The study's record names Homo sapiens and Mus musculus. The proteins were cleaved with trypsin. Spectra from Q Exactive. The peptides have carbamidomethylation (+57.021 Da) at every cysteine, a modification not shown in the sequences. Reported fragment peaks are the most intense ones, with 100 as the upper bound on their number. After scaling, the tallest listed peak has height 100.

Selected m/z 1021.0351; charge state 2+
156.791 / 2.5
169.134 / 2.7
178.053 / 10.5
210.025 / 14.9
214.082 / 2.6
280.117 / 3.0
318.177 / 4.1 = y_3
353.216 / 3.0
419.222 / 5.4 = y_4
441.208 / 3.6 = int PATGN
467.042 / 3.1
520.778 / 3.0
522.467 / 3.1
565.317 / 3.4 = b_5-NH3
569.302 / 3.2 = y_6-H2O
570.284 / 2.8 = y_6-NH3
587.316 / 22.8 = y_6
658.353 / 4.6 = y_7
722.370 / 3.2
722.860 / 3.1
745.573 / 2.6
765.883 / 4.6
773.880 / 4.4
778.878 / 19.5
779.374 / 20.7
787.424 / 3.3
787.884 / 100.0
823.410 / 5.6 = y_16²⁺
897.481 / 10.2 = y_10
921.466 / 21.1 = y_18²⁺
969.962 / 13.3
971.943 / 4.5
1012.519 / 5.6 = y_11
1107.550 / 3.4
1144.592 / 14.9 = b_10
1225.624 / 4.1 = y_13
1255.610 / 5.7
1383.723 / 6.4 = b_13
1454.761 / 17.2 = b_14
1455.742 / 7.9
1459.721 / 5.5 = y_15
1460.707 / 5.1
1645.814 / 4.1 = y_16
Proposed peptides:
1) AKPVWYAGRDPAAAPATGNK	confident, 99%
PTMs: none; Calculated monoisotopic mass: 2040.0541 Da; Mass error: +0.8 ppm; Backbone bonds with an ion: 10 of 19; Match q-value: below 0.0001; Observed mass: 2040.056 Da